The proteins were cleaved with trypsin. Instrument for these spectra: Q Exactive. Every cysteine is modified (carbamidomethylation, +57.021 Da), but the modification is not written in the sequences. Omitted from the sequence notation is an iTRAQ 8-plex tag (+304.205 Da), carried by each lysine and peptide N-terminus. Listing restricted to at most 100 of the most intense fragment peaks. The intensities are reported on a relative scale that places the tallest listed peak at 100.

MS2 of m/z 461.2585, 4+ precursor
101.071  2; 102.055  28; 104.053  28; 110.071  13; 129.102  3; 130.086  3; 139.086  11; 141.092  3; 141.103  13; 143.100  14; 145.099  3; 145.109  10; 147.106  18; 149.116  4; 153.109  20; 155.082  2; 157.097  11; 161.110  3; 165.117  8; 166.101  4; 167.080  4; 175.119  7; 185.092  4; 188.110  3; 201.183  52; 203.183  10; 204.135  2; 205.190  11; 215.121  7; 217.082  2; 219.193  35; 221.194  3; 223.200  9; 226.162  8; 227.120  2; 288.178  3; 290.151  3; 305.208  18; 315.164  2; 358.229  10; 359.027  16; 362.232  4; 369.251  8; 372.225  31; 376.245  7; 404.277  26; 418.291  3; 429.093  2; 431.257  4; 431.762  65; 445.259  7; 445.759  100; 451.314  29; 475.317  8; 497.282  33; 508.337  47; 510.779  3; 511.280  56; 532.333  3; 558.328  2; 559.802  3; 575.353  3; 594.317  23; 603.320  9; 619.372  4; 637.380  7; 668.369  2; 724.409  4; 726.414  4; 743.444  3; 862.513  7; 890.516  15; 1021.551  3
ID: NRPAFMPSEGK
P(correct): 99%
Modified residues: only the fixed ones
Monoisotopic mass: 1841.0079 Da
Precursor mass error: -1.6 ppm
Intensity explained: 49%
Cleavages seen: 8 of 10
Observed mass: 1841.005 Da
Termini: one end was not made by the enzyme
Annotated peaks: 102.055 = imm(E); 104.053 = imm(M); 157.097 = internal-PS-CO; 167.080 = internal-PS-H2O; 185.092 = internal-PS; 217.082 = internal-SE; 226.162 = y1++; 288.178 = b2++; 305.208 = cleaved tag; 372.225 = b4++; 445.759 = b5++; 451.314 = y1; 508.337 = y2; 511.280 = b6++; 558.328 = b2-NH3; 559.802 = b7++; 575.353 = b2; 594.317 = b8-H2O++; 603.320 = b8++; 619.372 = y3-H2O; 637.380 = y3; 724.409 = y4; 726.414 = b4-NH3; 743.444 = b4; 862.513 = a5; 890.516 = b5; 1021.551 = b6